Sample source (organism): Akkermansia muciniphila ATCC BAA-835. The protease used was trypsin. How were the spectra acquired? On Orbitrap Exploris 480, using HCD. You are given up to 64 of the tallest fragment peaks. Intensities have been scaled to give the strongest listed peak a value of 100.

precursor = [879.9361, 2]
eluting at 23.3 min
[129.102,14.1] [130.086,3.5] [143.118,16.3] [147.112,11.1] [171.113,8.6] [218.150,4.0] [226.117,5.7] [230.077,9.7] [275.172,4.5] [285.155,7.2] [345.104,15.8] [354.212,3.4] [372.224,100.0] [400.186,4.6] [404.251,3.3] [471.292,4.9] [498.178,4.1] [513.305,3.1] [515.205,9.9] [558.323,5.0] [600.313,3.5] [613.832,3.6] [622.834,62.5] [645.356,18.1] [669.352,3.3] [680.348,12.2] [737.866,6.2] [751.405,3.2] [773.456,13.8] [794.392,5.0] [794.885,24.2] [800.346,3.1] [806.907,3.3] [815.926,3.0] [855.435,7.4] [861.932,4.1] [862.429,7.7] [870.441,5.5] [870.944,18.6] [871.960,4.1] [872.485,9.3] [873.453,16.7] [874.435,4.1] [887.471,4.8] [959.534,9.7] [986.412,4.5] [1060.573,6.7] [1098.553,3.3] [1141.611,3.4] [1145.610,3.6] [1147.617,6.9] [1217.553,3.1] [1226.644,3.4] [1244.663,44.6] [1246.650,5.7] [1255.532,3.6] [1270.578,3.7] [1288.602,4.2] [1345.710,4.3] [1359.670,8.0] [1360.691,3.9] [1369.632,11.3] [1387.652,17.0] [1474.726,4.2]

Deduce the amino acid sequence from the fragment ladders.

The precursor, m/z 879.9361 with charge state 2+, has neutral mass 1757.858 Da.

The y ions, taken from the C-terminus, build up from water plus a proton (19.018):
y1 147.112: +128.094 = K
y2 218.150: +71.038 = A
y3 275.172: +57.022 = G
y4 372.224: +97.052 = P
y5 471.292: +99.068 = V
y6 558.323: +87.031 = S
y7 645.356: +87.033 = S
y8 773.456: +128.100 = K
y9 959.534: +186.078 = W
y10 1060.573: +101.039 = T
y11 1147.617: +87.044 = S
y12 1244.663: +97.046 = P
y13 1359.670: +115.007 = D
The whole peptide (MH+) lies 399.19 above the last y ion, matching a gap of unknown composition

With a proton (1.007) as the starting point, the b ladder from the N-terminus reads:
b2 171.113: +170.106 = a gap consistent with A + V, or G + L/I
b3 285.155: +114.042 = N
b4 400.186: +115.031 = D
b5 515.205: +115.019 = D
b(n) 800.346: +285.141 = a gap consistent with E + R, or V + W
b(n) 986.412: +186.066 = W
b(n) 1387.652: +401.240 = a gap of unknown composition

These steps get as far as [170.106]NDDPSTWKSSVPGAK, leaving the gaps open.

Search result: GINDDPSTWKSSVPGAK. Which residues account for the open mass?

GI accounts for the 170.106 gap (calc. 170.106).
Total: 1757.858 Da calculated, 1757.858 Da from the precursor.

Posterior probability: 99%
Fragment annotation: 129.102 (y1-H2O), 130.086 (y1-NH3), 143.118 (a2), 147.112 (y1), 171.113 (b2), 218.150 (y2), 226.117 (PGA internal), 230.077 (ND internal), 275.172 (y3), 285.155 (b3), 345.104 (NDD internal), 354.212 (y4-H2O), 372.224 (y4), 400.186 (b4), 471.292 (y5), 498.178 (b5-NH3), 515.205 (b5), 558.323 (y6), 600.313 (PSTWK internal), 613.832 (y12-H2O++), 622.834 (y12++), 645.356 (y7), 680.348 (y13++), 737.866 (y14++), 773.456 (y8), 794.885 (y15++), 800.346 (b8), 870.944 (parent-H2O++), 959.534 (y9), 986.412 (b9), 1060.573 (y10), 1147.617 (y11), 1226.644 (y12-H2O), 1244.663 (y12), 1270.578 (b12-H2O), 1288.602 (b12), 1359.670 (y13), 1369.632 (b13-H2O), 1387.652 (b13), 1474.726 (y14)